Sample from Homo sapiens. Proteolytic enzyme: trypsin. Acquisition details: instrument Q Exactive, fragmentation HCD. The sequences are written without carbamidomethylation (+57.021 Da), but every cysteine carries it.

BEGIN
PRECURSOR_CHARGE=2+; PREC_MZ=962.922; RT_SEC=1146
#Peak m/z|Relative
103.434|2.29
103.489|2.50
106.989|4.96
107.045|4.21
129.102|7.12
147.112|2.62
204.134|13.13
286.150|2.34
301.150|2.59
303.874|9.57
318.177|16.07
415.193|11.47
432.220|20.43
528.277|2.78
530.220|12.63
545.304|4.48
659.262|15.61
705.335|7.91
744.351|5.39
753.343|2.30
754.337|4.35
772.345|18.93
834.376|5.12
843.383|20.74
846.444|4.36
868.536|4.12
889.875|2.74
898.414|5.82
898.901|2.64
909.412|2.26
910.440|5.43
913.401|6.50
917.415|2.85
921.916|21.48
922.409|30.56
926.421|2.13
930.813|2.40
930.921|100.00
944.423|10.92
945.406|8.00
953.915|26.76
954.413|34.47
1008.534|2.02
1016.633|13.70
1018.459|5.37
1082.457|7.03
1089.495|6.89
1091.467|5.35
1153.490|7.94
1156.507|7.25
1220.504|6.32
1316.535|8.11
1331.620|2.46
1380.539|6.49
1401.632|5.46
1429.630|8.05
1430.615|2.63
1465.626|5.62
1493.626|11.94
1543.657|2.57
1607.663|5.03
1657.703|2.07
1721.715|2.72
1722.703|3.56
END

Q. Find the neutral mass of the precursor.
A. 1923.829 Da [(m/z − 1.00728) × 2].

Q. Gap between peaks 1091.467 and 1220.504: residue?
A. Measured gap 129.037 versus residue mass 129.043: a match to glutamate (E).

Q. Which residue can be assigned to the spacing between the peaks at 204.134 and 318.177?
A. A residue mass of 114.043, that of asparagine (N), matches the observed gap of 114.043.

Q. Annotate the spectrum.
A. y1 +K 147.11 | y2 +G 204.13 | y3 +N 318.18 | y4 +N 432.22 | y5 +I 545.30 | y6 +C 705.34 | y7 +E 834.38 | y9 +TM[Oxidation] 1082.46 | y10 +A 1153.49 | b2 +ER 286.15 | b3 +E 415.19 | b4 +D 530.22 | b5 +E 659.26 | b6 +I 772.35 | b7 +A 843.38 | b8 +T 944.42 | b9 +M[Oxidation] 1091.47 | b10 +E 1220.50 | b11 +C 1380.54 | b12 +I 1493.63 | b13 +N 1607.66 | b14 +N 1721.72 | b15++ +G 889.88 | y1-H2O 129.10 | y3-NH3 301.15 | y5-NH3 528.28 | y8-CH4SO 917.42 | y9-CH4SO 1018.46 | y10-CH4SO 1089.50 | y12-CH4SO 1331.62 | b6-H2O 754.34 | b8-H2O 926.42 | b10-CH4SO 1156.51 | b11-CH4SO 1316.54 | b12-CH4SO 1429.63 | b14-CH4SO 1657.70 | a6 744.35 | a12 1465.63 | precursor-CH4SO++ 930.92 | precursor-H2O++ 953.92 | precursor-NH3++ 954.41

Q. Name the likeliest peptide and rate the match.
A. {"EREDEIATM[Oxidation]ECINNGK": 0.99}

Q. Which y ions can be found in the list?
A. y1, y2, y3, y4, y5, y6, y7, y9 and y10.

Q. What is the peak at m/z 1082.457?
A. The ion at m/z 1082.457 is y9, corresponding to the last 9 residues (TMECINNGK), charge 1+.

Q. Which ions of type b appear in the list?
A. b2, b3, b4, b5, b6, b7, b8, b9, b10, b11, b12, b13, b14 and b15.

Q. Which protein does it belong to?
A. 4-trimethylaminobutyraldehyde dehydrogenase (ALDH9A1, P49189), residues 86 to 101.